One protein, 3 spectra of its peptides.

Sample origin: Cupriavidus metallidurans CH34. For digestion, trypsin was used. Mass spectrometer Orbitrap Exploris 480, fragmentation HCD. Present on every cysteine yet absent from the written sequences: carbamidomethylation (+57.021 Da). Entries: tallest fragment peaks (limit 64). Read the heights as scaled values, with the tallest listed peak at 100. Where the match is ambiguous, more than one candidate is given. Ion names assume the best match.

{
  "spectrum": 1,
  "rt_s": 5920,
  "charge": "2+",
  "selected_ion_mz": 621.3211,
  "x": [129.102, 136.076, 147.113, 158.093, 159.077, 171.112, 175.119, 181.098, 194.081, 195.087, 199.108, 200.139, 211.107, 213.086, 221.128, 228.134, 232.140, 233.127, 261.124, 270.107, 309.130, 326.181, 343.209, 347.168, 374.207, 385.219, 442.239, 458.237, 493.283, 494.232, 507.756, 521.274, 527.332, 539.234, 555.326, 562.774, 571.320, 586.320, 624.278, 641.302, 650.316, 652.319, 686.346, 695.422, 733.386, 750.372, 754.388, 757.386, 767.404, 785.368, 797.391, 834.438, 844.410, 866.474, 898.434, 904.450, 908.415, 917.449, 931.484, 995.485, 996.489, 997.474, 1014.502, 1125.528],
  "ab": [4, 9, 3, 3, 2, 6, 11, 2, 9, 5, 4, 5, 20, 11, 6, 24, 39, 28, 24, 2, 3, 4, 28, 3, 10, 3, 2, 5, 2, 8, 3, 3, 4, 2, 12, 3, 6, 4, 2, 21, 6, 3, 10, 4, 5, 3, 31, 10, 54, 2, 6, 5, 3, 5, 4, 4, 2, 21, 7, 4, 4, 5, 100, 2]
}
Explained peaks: 175.119 = y1 +R | 232.140 = y2 +G | 347.168 = y3 +D | 494.232 = y4 +F | 641.302 = y5 +F | 754.388 = y6 +L | 917.449 = y7 +Y | 1014.502 = y8 +P | 507.756 = y8++ | 228.134 = b2 +VQ | 158.093 = y1-NH3 | 624.278 = y5-NH3 | 996.489 = y8-H2O | 997.474 = y8-NH3 | 1125.528 = y9-NH3 | 562.774 = y9-H2O++ | 211.107 = b2-NH3 | 200.139 = a2 | 233.127 = PY-CO internal | 261.124 = PY internal | 374.207 = PYL internal | 521.274 = PYLF internal | 136.076 = Y immonium
Leading candidate: VQPYLFFDGR [almost certain, 99%]

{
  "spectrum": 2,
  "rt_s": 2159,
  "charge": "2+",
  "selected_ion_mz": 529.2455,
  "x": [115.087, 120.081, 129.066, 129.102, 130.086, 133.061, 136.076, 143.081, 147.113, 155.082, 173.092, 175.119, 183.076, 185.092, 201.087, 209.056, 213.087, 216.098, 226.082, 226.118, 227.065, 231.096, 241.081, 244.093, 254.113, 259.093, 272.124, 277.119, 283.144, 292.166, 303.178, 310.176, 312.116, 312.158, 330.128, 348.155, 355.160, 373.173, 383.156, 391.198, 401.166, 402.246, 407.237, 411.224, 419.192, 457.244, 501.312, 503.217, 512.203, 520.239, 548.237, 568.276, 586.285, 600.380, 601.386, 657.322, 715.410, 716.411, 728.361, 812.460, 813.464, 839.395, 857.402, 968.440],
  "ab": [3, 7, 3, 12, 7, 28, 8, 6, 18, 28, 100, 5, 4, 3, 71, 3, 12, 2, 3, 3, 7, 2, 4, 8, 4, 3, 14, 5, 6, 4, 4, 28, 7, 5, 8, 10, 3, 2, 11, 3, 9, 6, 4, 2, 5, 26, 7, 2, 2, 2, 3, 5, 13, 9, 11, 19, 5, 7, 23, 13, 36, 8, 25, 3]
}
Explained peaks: 147.113 = y1 +K | 310.176 = y2 +Y | 457.244 = y3 +F | 586.285 = y4 +E | 657.322 = y5 +A | 728.361 = y6 +A | 857.402 = y7 +E | 201.087 = b2 +AE | 330.128 = b3 +E | 401.166 = b4 +A | 129.102 = y1-H2O | 130.086 = y1-NH3 | 292.166 = y2-H2O | 568.276 = y4-H2O | 839.395 = y7-H2O | 968.440 = y8-H2O | 183.076 = b2-H2O | 312.116 = b3-H2O | 383.156 = b4-H2O | 173.092 = a2 | 373.173 = a4 | 520.239 = precursor-H2O++ | 115.087 = AA-CO internal | 143.081 = AA internal | 231.096 = EE-CO internal | 241.081 = EE-H2O internal | 254.113 = EAA-H2O internal | 259.093 = EE internal | 272.124 = EAA internal | 277.119 = EF internal | 348.155 = AEF internal | 419.192 = AAEF internal | 120.081 = F immonium | 136.076 = Y immonium
Leading candidate: AEEAAEFYK [almost certain, 99%]
Probable second peptide in the scan: DQPDVVVGAR/2 at m/z 528.28, with 175.119 = y1 | 244.093 = b2 | 303.178 = y3 | 402.246 = y4 | 501.312 = y5 | 600.380 = y6 | 715.410 = y7 | 812.460 = y8

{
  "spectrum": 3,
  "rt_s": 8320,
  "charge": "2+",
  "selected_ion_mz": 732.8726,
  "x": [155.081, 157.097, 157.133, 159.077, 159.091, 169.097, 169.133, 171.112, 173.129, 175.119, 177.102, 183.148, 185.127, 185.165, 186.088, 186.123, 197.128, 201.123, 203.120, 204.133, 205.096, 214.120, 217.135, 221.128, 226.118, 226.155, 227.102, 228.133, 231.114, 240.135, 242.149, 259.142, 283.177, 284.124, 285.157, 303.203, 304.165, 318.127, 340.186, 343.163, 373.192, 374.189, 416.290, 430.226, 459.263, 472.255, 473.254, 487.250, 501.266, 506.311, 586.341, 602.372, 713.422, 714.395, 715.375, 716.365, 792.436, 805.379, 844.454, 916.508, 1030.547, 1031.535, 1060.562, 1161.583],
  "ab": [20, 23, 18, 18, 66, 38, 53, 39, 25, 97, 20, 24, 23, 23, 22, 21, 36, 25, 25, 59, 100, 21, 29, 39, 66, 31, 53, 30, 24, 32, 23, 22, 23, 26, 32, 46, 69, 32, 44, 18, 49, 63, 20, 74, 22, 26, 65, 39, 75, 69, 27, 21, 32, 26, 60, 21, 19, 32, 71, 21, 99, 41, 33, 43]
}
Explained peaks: 430.226 = y4 | 501.266 = y5 +A | 713.422 = y7 +VI | 844.454 = y8 +M | 1030.547 = y9 +W | 1161.583 = y10 +M | 205.096 = b2 +FG | 304.165 = b3 +V | 177.102 = a2 | 226.118 = AGP internal | 242.149 = IAG internal | 283.177 = GPK internal | 159.091 = W immonium
Leading candidate: FGVMWMVIAGPKE [almost certain, 99%]

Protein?
PhnB-like domain-containing protein (Rmet_5925, Q1LAP2).

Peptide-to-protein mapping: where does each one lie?
VQPYLFFDGR (5-14), AEEAAEFYK (15-23), FGVMWMVIAGPKE (130-142).

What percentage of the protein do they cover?
Coverage by residue: 32 of 142 (23%).